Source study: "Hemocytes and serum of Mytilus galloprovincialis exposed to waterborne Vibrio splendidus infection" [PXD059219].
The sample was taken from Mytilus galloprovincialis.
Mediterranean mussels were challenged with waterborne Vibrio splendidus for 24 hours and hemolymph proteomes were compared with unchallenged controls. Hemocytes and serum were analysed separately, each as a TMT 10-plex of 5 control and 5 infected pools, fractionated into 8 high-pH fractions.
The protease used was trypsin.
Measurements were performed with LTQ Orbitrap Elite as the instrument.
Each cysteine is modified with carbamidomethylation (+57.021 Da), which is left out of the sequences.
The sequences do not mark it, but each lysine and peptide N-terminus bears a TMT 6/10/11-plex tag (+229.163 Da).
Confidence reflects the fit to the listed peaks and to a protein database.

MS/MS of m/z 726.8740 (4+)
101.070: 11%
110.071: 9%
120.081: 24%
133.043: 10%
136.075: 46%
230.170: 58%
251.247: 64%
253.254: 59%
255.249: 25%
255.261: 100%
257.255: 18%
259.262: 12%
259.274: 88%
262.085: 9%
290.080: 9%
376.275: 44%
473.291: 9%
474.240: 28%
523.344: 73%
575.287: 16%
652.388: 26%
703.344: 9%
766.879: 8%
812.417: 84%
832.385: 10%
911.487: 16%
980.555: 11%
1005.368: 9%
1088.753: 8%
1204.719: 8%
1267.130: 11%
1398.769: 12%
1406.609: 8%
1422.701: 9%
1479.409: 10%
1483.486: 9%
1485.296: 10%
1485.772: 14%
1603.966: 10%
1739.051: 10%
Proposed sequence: EDTQENKDNVYAQVCEFK (confidence 99%)
Chemical formula: C117[13C]12H201N28[15N]3O42S | Theoretical neutral mass: 2903.4580 Da | Precursor mass error: +3.1 ppm | Intensity explained: 46% | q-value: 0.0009 | Source protein: Transglutaminase-like domain-containing protein (MGAL_10B086807, A0A8B6H439) | Position in protein: 936-953 | Protein's organism: Mytilus galloprovincialis | Measured neutral mass: 2903.467 Da
Assignments:
- y4, 812.417
- y2, 523.344
- whole tag, 230.170
- immonium Y, 136.075
- y1, 376.275
- b2, 474.240
- y3, 652.388
- immonium F, 120.081
- b3, 575.287
- y5, 911.487
- immonium Q, 101.070
- immonium C(cam), 133.043
- b5, 832.385
- b4, 703.344
- b9 2+, 766.879